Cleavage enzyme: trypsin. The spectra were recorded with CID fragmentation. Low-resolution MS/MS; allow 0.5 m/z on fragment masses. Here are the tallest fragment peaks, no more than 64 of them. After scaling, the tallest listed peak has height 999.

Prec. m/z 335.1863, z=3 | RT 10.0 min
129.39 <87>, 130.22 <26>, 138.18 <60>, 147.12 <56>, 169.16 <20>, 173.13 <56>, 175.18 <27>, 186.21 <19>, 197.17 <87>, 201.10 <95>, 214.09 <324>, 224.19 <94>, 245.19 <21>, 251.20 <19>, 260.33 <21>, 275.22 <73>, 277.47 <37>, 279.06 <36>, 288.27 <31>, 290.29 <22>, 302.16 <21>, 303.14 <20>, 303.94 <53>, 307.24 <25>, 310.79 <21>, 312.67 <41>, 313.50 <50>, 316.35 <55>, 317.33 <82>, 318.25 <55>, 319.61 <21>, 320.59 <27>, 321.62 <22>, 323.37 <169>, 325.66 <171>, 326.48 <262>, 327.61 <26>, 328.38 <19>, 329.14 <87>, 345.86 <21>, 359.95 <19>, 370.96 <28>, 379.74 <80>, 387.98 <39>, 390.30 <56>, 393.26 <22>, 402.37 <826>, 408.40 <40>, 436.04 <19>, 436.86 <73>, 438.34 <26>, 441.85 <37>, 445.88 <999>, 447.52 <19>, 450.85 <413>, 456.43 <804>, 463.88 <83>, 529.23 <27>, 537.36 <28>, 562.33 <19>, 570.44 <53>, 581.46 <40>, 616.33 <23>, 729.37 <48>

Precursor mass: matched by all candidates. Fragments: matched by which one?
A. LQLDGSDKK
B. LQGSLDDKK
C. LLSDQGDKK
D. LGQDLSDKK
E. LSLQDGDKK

The answer is E, LSLQDGDKK.

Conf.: 0.99
Fragment ions:
mz,ion
147.12,y1
173.13,a2
201.10,b2
224.19,y4^2+
275.22,y2
329.14,p-18^3+
345.86,y6^2+
390.30,y3
402.37,y7^2+
445.88,y8^2+
562.33,y5
729.37,b7